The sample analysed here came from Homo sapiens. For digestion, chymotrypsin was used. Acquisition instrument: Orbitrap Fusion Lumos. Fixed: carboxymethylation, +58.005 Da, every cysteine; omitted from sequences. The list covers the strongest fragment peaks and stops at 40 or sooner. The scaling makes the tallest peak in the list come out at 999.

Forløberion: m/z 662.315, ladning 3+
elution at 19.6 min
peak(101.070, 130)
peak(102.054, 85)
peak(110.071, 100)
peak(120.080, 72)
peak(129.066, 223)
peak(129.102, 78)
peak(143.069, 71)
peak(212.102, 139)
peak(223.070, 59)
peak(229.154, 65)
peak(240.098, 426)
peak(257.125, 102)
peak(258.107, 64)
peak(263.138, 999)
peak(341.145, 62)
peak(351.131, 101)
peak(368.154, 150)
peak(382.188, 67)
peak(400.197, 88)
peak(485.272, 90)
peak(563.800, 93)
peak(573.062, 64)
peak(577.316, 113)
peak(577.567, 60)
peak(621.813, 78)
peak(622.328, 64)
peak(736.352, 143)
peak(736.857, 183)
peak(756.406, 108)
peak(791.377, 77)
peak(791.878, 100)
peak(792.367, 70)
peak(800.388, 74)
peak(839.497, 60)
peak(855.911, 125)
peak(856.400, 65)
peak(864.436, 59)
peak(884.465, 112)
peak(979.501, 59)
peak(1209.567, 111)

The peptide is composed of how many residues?
It has 16 residues.

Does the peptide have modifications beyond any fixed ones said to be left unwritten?
The answer is no.

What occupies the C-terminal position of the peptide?
That is phenylalanine (F).

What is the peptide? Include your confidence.
EQQQTEDELQDKIHPF (near certain)

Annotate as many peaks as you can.
Imm-Q at 101.070 | a1 at 102.054 | Imm-H at 110.071 | Imm-F at 120.080 | b2-H2O at 240.098 | int QQ at 257.125 | b2 at 258.107 | y2 at 263.138 | b3-H2O at 368.154 | y3-H2O at 382.188 | y3 at 400.197 | int LQDK at 485.272 | y9++ at 563.800 | y12++ at 736.352 | y12++ M+1 at 736.857 | y6 at 756.406 | y13-H2O++ at 791.377 | y13-NH3++ at 791.878 | y13++ at 800.388 | y14-NH3++ at 855.911 | y7 at 884.465

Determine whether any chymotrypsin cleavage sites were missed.
1, namely after L9.

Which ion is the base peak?
The signal at m/z 263.138 corresponds to y2, namely the last 2 residues (PF), charge 1+.